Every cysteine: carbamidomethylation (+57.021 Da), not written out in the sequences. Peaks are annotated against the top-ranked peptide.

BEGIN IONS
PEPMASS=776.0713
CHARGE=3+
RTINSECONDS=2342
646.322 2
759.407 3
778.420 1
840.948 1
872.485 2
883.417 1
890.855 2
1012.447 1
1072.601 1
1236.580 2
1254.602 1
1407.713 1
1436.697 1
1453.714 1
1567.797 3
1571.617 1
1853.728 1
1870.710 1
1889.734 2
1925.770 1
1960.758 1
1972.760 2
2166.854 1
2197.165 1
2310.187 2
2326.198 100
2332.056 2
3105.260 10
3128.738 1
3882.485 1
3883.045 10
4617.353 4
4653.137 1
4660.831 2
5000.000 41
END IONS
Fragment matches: 646.32 y6 | 759.41 y7 +I | 872.49 y8 +I | 1072.60 y10 +SL | 2197.17 y19 | 883.42 b7 | 1012.45 b8 +E | 1254.60 b10 +KN | 1567.80 b13 +SLI | 840.95 b14(2+) +I | 1236.58 b10-18 | 1436.70 b12-18 | 2326.20 precursor
Match: ERPELEEEKNSLIIQGAENK - 90%
Calculated monoisotopic mass: 2325.1812 Da
Explained intensity: 57%
Backbone bonds with an ion: 7 of 19
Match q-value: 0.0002
Measured neutral mass: 2325.192 Da
Stretches of unproven order: R2-E7, K9-N10, S11-L12, Q15-K20

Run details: Sample source (organism): Adineta vaga. Sample details: material: whole animal soluble protein extract. Enzyme: trypsin. Measurements were performed with timsTOF Pro as the instrument.